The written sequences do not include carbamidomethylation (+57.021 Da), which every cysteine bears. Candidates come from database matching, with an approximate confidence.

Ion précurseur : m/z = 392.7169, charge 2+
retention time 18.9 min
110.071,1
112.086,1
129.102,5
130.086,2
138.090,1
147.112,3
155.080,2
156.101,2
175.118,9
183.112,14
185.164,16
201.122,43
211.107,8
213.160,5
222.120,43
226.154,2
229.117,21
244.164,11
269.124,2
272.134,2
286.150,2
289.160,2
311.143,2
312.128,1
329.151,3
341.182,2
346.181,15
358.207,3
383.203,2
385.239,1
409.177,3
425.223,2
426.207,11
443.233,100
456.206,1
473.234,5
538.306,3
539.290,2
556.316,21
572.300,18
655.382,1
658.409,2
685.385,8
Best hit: EVLPGNR (99%)
Calculated monoisotopic mass: 783.4239 Da; Intensity explained: 77%; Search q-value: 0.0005
Assignments: immonium R-17 = 112.086, PG internal = 155.080, y1 = 175.118, VL-28 internal = 185.164, a2 = 201.122, b2-18 = 211.107, VL internal = 213.160, y4^2+ = 222.120, b2 = 229.117, PGN internal = 269.124, y2-17 = 272.134, y2 = 289.160, y3-17 = 329.151, y3 = 346.181, y4-18 = 425.223, y4-17 = 426.207, y4 = 443.233, y5-17 = 539.290, y5 = 556.316, y6 = 655.382

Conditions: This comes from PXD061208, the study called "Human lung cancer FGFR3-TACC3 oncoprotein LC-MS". Sample species: Homo sapiens. Sample details: strain: A549; material: cell lysate immunoprecipitate; genotype: FGFR3 overexpression; extract: anti-FLAG immunoprecipitation. Protein cleavage by trypsin. Spectra were acquired by HCD fragmentation; the instrument was Orbitrap Exploris 480.